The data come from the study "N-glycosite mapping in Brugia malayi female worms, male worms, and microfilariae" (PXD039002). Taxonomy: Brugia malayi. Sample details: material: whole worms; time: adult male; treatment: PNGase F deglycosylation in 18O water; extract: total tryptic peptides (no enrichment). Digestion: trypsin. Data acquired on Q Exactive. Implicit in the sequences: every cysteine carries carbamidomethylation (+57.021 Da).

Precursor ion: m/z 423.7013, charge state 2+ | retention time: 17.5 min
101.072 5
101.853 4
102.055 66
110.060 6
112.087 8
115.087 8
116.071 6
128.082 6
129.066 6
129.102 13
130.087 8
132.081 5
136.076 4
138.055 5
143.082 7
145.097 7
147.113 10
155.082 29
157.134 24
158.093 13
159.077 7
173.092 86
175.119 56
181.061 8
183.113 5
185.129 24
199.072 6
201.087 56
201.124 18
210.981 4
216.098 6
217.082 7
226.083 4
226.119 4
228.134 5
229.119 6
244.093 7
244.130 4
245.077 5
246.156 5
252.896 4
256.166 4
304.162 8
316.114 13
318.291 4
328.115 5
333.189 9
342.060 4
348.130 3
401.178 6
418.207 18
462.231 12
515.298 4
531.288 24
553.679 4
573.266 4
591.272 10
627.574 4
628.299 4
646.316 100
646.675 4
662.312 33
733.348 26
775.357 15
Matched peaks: y1 +R at 175.12 | y2 +E at 304.16 | y3 +N at 418.21 | y4 +L at 531.29 | y5 +D at 646.32 | y6 +E at 775.36 | b2 +AE at 201.09 | b3 +D at 316.11 | y1-NH3 at 158.09 | y3-NH3 at 401.18 | y5-H2O at 628.30 | a2 at 173.09 | int. DL-CO at 201.12 | int. NE-CO at 216.10 | int. ED-CO at 217.08 | int. NE-H2O at 226.08 | int. LN at 228.13 | int. DL at 229.12 | int. NE at 244.09 | int. ED at 245.08 | immonium E at 102.06 | immonium R-NH3 at 112.09
Best hit: AEDLNER, probability 0.99
Modified residues: none | Elemental formula: C33H55N11O15 | Precursor error: +0.2 ppm | Bond coverage: 6 of 6 | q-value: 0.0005 | From protein: Bm4518 (bma-tmed-12, A0A0K0JF10) | Species: Brugia malayi | Precursor neutral mass: 845.388 Da